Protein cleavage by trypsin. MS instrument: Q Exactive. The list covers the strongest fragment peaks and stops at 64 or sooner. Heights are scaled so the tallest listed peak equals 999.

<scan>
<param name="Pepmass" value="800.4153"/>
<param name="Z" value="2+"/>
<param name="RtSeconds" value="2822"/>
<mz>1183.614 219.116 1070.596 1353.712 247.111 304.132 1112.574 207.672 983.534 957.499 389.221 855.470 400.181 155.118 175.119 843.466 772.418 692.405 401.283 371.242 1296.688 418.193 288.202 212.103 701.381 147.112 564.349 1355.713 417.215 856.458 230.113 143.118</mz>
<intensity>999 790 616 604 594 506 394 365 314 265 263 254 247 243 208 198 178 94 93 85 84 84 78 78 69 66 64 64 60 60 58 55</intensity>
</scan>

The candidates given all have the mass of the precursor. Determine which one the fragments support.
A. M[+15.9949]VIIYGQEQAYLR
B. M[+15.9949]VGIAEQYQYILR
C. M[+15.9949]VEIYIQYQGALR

M[+15.9949]VGIAEQYQYILR (B). Count of matched b and y ions: 4 for A, 14 for B and 4 for C.

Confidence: 0.99
Assigned peaks: 175.119 -> y1, 219.116 -> a2, 247.111 -> b2, 288.202 -> y2, 304.132 -> b3, 389.221 -> a4, 401.283 -> y3, 417.215 -> b4, 564.349 -> y4, 692.405 -> y5, 855.470 -> y6, 983.534 -> y7, 1112.574 -> y8, 1183.614 -> y9, 1296.688 -> y10, 1353.712 -> y11